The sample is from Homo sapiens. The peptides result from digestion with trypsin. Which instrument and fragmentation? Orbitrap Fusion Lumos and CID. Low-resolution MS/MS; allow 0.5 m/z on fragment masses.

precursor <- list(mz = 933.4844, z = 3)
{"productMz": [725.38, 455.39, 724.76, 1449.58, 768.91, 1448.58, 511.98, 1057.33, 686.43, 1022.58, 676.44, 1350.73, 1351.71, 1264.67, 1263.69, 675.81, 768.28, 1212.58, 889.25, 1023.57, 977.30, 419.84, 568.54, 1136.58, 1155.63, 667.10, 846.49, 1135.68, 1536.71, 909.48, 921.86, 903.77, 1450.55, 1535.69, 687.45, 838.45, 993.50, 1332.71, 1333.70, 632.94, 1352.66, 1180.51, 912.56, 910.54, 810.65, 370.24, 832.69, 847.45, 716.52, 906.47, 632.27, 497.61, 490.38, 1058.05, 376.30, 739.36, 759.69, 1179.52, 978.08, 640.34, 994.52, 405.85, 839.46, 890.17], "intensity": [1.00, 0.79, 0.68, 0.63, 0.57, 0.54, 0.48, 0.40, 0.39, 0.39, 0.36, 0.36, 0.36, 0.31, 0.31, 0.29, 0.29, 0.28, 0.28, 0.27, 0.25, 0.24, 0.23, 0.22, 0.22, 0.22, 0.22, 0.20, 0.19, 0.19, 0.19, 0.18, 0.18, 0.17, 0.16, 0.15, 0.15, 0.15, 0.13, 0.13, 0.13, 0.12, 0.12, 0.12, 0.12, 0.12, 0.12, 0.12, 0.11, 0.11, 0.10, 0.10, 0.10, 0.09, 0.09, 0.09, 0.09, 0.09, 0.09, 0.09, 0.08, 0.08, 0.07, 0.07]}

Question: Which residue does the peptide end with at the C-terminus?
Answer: K, lysine.

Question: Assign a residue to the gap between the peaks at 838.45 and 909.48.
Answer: The residue matching the gap of 71.03 is alanine (A), residue mass 71.04.

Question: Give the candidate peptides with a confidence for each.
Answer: [+229.1629]-GHSEVVAILQSPGDWM[+15.9949]C[+57.0215]PVNK[+229.1629]
Probability correct: 99%

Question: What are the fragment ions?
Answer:
m/z 370.24: b5 2+
m/z 376.30: y1
m/z 419.84: b6 2+
m/z 455.39: b7 2+
m/z 490.38: y2
m/z 511.98: b8 2+
m/z 568.54: b9 2+
m/z 632.27: b10 2+
m/z 640.34: b4
m/z 667.10: b11-H2O 2+
m/z 675.81: b11 2+
m/z 686.43: y4
m/z 687.45: y4 isotope
m/z 724.76: y10 2+ or b12 2+
m/z 739.36: b5
m/z 768.28: y11 2+
m/z 810.65: b14 2+
m/z 838.45: b6
m/z 839.46: b6 isotope
m/z 846.49: y5
m/z 847.45: y5 isotope
m/z 889.25: y13 2+
m/z 903.77: b15 2+
m/z 909.48: b7
m/z 910.54: b7 isotope
m/z 977.30: b16 2+
m/z 993.50: y6
m/z 994.52: y6 isotope
m/z 1022.58: b8
m/z 1023.57: b8 isotope
m/z 1057.33: b17 2+
m/z 1135.68: b9
m/z 1179.52: y7
m/z 1212.58: b20 2+
m/z 1263.69: b10
m/z 1264.67: b10 isotope
m/z 1332.71: b11-H2O
m/z 1333.70: b11-H2O isotope
m/z 1350.73: b11
m/z 1448.58: y10
m/z 1535.69: y11
m/z 1536.71: y11 isotope